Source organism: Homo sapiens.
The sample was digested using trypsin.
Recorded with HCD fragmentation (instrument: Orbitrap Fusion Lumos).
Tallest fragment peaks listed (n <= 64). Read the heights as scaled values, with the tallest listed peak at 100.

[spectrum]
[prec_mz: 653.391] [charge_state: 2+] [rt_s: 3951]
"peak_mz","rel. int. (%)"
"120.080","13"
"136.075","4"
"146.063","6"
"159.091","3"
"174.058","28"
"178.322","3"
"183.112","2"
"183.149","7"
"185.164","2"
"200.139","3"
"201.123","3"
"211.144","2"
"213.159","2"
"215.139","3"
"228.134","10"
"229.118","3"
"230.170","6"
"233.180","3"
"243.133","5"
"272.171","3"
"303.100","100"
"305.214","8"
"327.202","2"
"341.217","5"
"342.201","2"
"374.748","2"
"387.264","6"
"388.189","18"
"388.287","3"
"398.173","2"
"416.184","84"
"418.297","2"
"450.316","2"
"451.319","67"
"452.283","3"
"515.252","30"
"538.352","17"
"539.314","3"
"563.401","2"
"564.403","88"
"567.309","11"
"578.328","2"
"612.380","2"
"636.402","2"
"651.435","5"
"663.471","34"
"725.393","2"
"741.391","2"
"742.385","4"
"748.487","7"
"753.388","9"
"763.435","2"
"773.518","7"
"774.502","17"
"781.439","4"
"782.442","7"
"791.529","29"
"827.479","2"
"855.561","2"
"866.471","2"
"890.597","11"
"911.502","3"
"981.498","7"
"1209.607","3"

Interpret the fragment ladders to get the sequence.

The precursor at m/z 653.391 with charge 2+ has a neutral mass of 1304.767 Da.

y ladder as read from the C-terminus, with water plus a proton (19.018) as the base:
y1 451.319: +432.301 = K(+304.21)
y2 564.403: +113.084 = L/I
y3 663.471: +99.068 = V
y4 791.529: +128.058 = Q
y5 890.597: +99.068 = V
Delta mass, final y ion to intact peptide (MH+): 415.18 = a stretch of undetermined residues

Take a proton (1.007) as the start and read the b series from the N-terminus:
b1 174.058: +173.051 = M with the terminal +42.01
b2 303.100: +129.042 = E
b3 416.184: +113.084 = L/I
b4 515.252: +99.068 = V
b6 742.385: +227.133 = possibly A + R, or L/I + N, or Q + V
Final b -> MH+ less water: 545.38 = possibly K(+304.21) + L/I

The match is the peptide [+42.0106]-MELVQVLK[+304.2071]. Its calculated mass is 1304.770 Da. Telling L from I takes more than these masses.

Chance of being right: 99%
Assignments: a1 at 146.063, b1 at 174.058, internal LV-CO at 185.164, internal VQ-CO at 200.139, internal LV at 213.159, internal EL-CO at 215.139, internal VQ at 228.134, internal EL at 243.133, b2 at 303.100, whole tag at 305.214, internal VQV at 327.202, internal LVQ at 341.217, internal ELV at 342.201, a3 at 388.189, b3-H2O at 398.173, b3 at 416.184, y1 at 451.319, b4 at 515.252, y2 at 564.403, y3 at 663.471, b6 at 742.385, y4-H2O at 773.518, y4-NH3 at 774.502, y4 at 791.529, y5 at 890.597